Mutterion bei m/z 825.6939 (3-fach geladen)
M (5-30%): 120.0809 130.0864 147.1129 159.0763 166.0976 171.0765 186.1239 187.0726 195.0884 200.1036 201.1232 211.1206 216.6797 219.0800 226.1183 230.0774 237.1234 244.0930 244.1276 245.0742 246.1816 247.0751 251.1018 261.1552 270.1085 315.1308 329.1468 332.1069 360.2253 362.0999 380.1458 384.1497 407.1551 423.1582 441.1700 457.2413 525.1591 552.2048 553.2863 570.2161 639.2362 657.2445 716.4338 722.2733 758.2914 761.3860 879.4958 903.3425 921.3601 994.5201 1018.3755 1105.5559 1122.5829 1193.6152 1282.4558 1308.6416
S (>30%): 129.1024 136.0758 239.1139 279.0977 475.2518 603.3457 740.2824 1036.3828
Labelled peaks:
147.1129: y1 +K
246.1816: y2 +V
360.2253: y3 +N
475.2518: y4 +D
603.3457: y5 +K
716.4338: y6 +L
879.4958: y7 +Y
994.5201: y8 +D
1122.5829: y9 +Q
1193.6152: y10 +A
1308.6416: y11 +D
239.1139: b2 +HT
441.1700: b4 +SD
570.2161: b5 +E
657.2445: b6 +S
758.2914: b7 +T
921.3601: b8 +Y
1036.3828: b9 +D
1282.4558: b11 +MD
129.1024: y1-H2O
130.0864: y1-NH3
457.2413: y4-H2O
1105.5559: y9-NH3
553.2863: y9-NH3^2
423.1582: b4-H2O
552.2048: b5-H2O
639.2362: b6-H2O
740.2824: b7-H2O
903.3425: b8-H2O
1018.3755: b9-H2O
211.1206: a2
159.0763: internal-DA-CO
187.0726: internal-DA
200.1036: internal-AQ
219.0800: internal-DM-CO
230.0774: internal-DN
244.0930: internal-QD
244.1276: internal-KD
247.0751: internal-DM
251.1018: internal-YD-CO
279.0977: internal-YD
315.1308: internal-DAQ
329.1468: internal-DNV
332.1069: internal-SDE
362.0999: internal-DMD
380.1458: internal-TYD
407.1551: internal-QDY
136.0758: Y immonium
Matches: {"HTSDESTYDMDAQDYLKDNVK": 0.99}
Matched intensity: 84% | Bond coverage: 18 of 20 | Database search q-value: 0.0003 | Protein match: Phosphoglucomutase (AA0117_g12174, A0A177DAP4) | Residues: 513-533 | Measured neutral mass: 2474.060 Da | Order not fixed by the main ion series: H1-T2, S3-D4

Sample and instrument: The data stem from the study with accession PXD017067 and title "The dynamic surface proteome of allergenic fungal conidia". Sample details: organism: Alternaria alternata; material: resting conidia. The proteins were cleaved with trypsin. Which instrument? Q Exactive.